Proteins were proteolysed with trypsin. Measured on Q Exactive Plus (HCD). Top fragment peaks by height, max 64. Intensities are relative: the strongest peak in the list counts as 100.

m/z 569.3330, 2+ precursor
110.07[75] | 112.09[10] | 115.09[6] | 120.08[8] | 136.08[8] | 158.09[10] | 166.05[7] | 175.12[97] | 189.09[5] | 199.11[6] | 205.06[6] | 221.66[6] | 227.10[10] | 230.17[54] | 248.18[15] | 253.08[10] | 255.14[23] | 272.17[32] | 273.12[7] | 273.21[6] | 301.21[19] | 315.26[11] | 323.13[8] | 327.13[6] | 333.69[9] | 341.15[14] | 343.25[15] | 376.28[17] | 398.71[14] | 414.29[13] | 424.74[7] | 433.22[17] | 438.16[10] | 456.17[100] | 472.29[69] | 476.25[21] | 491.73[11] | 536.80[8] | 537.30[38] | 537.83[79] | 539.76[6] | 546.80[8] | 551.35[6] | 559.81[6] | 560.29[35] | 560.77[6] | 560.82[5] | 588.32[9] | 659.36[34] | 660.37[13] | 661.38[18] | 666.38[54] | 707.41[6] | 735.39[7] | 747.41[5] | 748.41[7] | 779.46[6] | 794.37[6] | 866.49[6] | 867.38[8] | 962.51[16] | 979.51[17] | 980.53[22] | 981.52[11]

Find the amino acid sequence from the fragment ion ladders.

Precursor m/z 569.3330 at 2+ works out to 1136.651 Da neutral mass.

y series, read from the C-terminus, beginning at water plus a proton (19.018):
y1 175.12: +156.10 = R
y2 272.17: +97.05 = P
y4 472.29: +200.12 = a gap (could be L/I + S, or T + V, in either order)
Interval from the last y ion to the full peptide (MH+): 665.37 = an open gap

b ions in order from the N-terminus, measured from a proton (1.007):
b1 301.21: +300.20 = A with the terminal +229.16
b2 414.29: +113.08 = L/I
b3 551.35: +137.06 = H
b4 666.38: +115.03 = D
b5 779.46: +113.08 = L/I
b6 866.49: +87.03 = S
Step from the last b ion to MH+ less water: 253.16 = a gap (could be P + R, in either order)

The peptide comes out as [+229.1629]-AIHDLSPR, calculated mass 1136.650 Da. Caveat: nothing in these steps tells L from I.

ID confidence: high, 99%
Fragment assignments: 110.07 [H immonium] | 112.09 [R-NH3 immonium] | 158.09 [y1-NH3] | 175.12 [y1] | 230.17 [cleaved tag] | 255.14 [y2-NH3] | 272.17 [y2] | 273.21 [a1] | 301.21 [b1] | 333.69 [b4^2] | 414.29 [b2] | 424.74 [b6-H2O^2] | 472.29 [y4] | 551.35 [b3] | 560.82 [precursor-NH3^2] | 666.38 [b4] | 779.46 [b5] | 866.49 [b6]